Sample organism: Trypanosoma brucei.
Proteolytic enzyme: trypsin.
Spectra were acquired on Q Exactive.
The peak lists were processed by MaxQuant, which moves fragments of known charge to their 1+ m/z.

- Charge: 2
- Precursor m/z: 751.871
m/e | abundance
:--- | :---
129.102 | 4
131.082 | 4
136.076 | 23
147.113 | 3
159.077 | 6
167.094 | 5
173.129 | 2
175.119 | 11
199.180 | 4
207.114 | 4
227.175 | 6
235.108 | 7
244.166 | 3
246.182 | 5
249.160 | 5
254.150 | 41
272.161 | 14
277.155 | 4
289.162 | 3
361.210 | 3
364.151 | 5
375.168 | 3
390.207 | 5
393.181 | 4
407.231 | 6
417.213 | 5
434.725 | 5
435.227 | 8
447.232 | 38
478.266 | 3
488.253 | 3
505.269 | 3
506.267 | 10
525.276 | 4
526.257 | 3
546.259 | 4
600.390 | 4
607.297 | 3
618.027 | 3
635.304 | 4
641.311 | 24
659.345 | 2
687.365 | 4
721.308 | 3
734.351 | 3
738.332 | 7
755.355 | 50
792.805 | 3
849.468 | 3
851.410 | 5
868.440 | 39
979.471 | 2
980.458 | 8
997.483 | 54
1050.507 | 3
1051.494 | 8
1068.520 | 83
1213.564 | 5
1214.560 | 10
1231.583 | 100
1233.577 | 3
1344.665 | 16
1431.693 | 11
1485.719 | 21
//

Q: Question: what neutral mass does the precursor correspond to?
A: It is 1501.727 Da, since (m/z − 1.00728) × 2 gives that value.

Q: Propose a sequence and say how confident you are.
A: {"ASIYAEINH(cam)GTNR": 0.90}

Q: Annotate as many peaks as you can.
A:
* 131.082 = a2
* 136.076 = imm. Y
* 159.077 = b2
* 175.119 = y1
* 207.114 = internal YA-CO
* 235.108 = internal YA
* 244.166 = a3
* 249.160 = internal IY-CO
* 254.150 = b3-H2O
* 272.161 = b3
* 277.155 = internal IY
* 289.162 = y2
* 364.151 = internal YAE
* 390.207 = y3
* 407.231 = a4
* 417.213 = b4-H2O
* 434.725 = y7²⁺
* 435.227 = b4
* 447.232 = y4
* 478.266 = a5
* 488.253 = b5-H2O
* 506.267 = b5
* 635.304 = b6
* 641.311 = y5
* 738.332 = y6-NH3
* 755.355 = y6
* 851.410 = y7-NH3
* 868.440 = y7
* 979.471 = y8-H2O
* 980.458 = y8-NH3
* 997.483 = y8
* 1050.507 = y9-H2O
* 1051.494 = y9-NH3
* 1068.520 = y9
* 1213.564 = y10-H2O
* 1231.583 = y10
* 1344.665 = y11
* 1431.693 = y12

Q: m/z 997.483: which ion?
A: Ion: y8. m/z: 997.483. Corresponds to the last 8 residues (EINHGTNR), charge 1+.